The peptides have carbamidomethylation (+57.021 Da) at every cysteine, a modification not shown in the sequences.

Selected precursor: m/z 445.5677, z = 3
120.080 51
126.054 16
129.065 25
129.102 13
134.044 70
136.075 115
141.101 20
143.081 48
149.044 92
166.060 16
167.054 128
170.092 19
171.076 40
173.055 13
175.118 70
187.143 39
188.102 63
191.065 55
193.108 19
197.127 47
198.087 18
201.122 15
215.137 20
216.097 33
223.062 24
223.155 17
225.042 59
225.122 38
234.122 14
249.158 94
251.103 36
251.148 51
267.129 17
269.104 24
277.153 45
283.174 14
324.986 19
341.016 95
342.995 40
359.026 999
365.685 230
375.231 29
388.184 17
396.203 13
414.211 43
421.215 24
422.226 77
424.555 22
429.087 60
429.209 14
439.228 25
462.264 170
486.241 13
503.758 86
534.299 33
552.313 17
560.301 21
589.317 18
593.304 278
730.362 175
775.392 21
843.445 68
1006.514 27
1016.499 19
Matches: not identified
Precursor neutral mass: 1333.681 Da

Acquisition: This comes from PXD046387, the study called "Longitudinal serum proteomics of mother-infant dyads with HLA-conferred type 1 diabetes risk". The origin of the sample is Homo sapiens. Serum proteomes were profiled longitudinally in mother-infant dyads with HLA-conferred type 1 diabetes susceptibility, where infants were weaned to extensively hydrolyzed or regular infant formula. Maternal samples were taken in pregnancy, at delivery and postpartum, and infant samples from cord blood onward, to study feeding effects, dyad correlations and perinatal and age-related changes. The proteins underwent trypsin digestion. Setup: Q Exactive HF, HCD.